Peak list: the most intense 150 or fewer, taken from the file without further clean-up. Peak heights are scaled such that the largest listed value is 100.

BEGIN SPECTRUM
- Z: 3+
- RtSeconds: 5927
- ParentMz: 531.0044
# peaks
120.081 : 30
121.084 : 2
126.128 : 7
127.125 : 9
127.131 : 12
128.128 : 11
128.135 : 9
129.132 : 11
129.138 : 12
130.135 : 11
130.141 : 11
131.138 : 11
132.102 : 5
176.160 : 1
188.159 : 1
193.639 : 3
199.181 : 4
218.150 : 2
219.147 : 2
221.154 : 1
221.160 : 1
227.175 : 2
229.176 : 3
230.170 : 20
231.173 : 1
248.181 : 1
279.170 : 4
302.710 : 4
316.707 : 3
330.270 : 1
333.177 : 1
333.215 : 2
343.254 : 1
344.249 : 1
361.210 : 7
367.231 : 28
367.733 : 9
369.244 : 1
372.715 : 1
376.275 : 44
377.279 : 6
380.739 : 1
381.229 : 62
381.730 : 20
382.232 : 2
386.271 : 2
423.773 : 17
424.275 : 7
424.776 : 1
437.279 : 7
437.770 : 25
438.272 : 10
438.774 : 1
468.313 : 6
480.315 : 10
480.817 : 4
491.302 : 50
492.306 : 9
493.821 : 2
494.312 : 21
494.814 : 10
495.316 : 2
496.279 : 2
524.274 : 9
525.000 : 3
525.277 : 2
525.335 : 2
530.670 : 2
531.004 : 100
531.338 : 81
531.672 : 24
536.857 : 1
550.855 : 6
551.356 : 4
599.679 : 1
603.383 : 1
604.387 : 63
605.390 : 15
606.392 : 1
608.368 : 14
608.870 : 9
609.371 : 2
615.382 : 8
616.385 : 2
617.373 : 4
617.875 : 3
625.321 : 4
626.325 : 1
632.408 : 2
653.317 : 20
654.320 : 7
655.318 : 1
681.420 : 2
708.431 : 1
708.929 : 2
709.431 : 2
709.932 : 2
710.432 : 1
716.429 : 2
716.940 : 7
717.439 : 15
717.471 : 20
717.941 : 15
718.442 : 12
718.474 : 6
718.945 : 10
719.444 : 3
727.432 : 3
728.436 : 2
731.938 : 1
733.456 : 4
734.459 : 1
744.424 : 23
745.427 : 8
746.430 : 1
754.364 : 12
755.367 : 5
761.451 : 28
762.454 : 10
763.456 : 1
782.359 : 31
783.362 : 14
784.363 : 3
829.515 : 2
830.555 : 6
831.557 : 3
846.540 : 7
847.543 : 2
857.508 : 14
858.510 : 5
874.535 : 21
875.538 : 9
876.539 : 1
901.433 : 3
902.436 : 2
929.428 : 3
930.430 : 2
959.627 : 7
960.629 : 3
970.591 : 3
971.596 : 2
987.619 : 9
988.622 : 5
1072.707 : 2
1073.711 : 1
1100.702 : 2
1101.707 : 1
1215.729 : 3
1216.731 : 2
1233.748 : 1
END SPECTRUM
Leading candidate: (tmt)-RVFEIILDK(tmt)
Match probability: 99%
Alternatives: none found
Modified residues: a TMT 6/10/11-plex tag on the N-terminus and a TMT 6/10/11-plex tag on K9
Molecular formula: C69[13C]8H129N15[15N]2O18
Mass error: +0.2 ppm
Bond coverage: 7 of 8
Precursor neutral mass: 1589.991 Da
Residues whose order the peaks leave open: V2-F3
Assignments:
precursor³⁺	531.004
precursor³⁺ 13C	531.338
y3	604.387
b4²⁺	381.229
y2	491.302
y1	376.275
imm F	120.081
b4	761.451
b5²⁺	437.770
precursor³⁺ 13C2	531.672
b4-NH3	744.424
b6²⁺	494.312
b5	874.535
b4²⁺ 13C	381.730
cleaved tag	230.170
y4	717.471
y3 13C	605.390
b8²⁺	608.368
b5-NH3	857.508
tag reporter	127.131
tag reporter	129.138
tag reporter	129.132
tag reporter	130.135
tag reporter	131.138
tag reporter	130.141
tag reporter	128.128
b5²⁺ 13C	438.272
b6²⁺ 13C	494.814
b4 13C	762.454
tag reporter	128.135
b8²⁺ 13C	608.870
y2 13C	492.306
tag reporter	127.125
b6	987.619
b5 13C	875.538
b3-NH3	615.382
b4-NH3 13C	745.427
a5	846.540
a6	959.627
tag reporter	126.128
b2-NH3	468.313
b7²⁺	550.855
y4 13C	718.474
y5	830.555
y1 13C	377.279
b6 13C	988.622
b5-NH3 13C	858.510
b7²⁺ 13C	551.356
int. II-CO	199.181
a4	733.456
b8	1215.729
b1²⁺	193.639
b6-NH3	970.591
b3²⁺	316.707
precursor-H2O³⁺	525.000
y5 13C	831.557
a6 13C	960.629
b4²⁺ 13C2	382.232
imm F 13C	121.084
a5 13C	847.543
b8 13C	1216.731
b1	386.271
b6²⁺ 13C2	495.316
b8²⁺ 13C2	609.371
precursor-H2O³⁺ 13C	525.335
b3-NH3 13C	616.385
b3	632.408
a7	1072.707
b6-NH3 13C	971.596
b7	1100.702
int. II	227.175
b5²⁺ 13C2	438.774
y3 13C2	606.392
cleaved tag 13C	231.173
b7 13C	1101.707
a4 13C	734.459
b4 13C2	763.456
b4-NH3 13C2	746.430
a7 13C	1073.711
b4-NH3²⁺	372.715
b5 13C2	876.539

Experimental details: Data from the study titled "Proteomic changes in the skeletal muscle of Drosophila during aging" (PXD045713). Sample species: Drosophila melanogaster. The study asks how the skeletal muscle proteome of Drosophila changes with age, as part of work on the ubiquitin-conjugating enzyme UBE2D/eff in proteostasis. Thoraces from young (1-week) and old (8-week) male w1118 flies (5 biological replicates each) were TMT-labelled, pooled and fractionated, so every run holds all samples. Conditions of this sample: run type: fraction series; strain: w1118; material: thorax (skeletal muscle), male; mixed conditions: age 1 week and 8 weeks; fraction: 12. Proteolysis: trypsin. MS/MS on Orbitrap Fusion, fragmentation by HCD.